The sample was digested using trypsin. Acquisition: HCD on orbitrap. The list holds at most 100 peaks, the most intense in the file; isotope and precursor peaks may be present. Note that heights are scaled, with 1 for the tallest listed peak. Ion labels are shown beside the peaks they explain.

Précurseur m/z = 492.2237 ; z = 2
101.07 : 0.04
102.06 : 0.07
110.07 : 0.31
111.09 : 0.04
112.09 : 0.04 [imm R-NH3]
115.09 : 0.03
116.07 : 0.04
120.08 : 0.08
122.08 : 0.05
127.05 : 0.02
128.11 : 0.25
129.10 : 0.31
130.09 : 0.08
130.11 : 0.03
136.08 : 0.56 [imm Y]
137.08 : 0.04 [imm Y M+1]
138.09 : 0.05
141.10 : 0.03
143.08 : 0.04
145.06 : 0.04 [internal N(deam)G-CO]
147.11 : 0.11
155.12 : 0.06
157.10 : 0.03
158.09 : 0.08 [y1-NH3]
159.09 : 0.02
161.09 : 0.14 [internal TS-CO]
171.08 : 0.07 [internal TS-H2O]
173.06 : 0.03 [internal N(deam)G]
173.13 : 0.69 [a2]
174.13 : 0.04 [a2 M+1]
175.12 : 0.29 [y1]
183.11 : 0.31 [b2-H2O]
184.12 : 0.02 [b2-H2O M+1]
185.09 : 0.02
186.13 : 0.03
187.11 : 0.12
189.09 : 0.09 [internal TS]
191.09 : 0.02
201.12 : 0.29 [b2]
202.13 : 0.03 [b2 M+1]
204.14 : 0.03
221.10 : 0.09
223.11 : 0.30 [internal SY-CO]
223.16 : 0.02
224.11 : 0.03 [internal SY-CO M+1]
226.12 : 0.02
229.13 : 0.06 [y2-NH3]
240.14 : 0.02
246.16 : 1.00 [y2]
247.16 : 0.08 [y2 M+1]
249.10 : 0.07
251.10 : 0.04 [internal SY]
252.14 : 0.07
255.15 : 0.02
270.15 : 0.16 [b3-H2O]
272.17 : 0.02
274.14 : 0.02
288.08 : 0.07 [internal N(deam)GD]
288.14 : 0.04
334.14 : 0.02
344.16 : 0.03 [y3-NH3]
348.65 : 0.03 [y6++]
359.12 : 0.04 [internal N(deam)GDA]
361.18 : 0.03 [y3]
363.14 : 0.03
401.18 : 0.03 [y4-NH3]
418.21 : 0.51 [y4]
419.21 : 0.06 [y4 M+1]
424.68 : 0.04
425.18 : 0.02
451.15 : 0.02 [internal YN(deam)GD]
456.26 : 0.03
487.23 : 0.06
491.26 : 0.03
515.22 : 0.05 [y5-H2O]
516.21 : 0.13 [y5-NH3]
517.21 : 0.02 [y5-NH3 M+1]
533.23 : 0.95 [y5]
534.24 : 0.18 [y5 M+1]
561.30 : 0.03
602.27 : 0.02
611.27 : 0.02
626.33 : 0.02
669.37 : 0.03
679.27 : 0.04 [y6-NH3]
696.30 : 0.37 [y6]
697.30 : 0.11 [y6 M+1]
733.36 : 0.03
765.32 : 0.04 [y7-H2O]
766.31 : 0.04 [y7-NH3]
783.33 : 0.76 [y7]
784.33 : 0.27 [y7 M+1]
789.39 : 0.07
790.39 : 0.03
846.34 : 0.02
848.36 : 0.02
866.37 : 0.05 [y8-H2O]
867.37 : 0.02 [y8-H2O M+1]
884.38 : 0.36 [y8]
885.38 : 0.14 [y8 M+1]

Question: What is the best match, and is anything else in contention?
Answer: VTSYN(deam)GDAR (99%)

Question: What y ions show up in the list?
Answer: y1, y2, y3, y4, y5, y6, y7 and y8.

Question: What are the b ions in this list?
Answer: b2.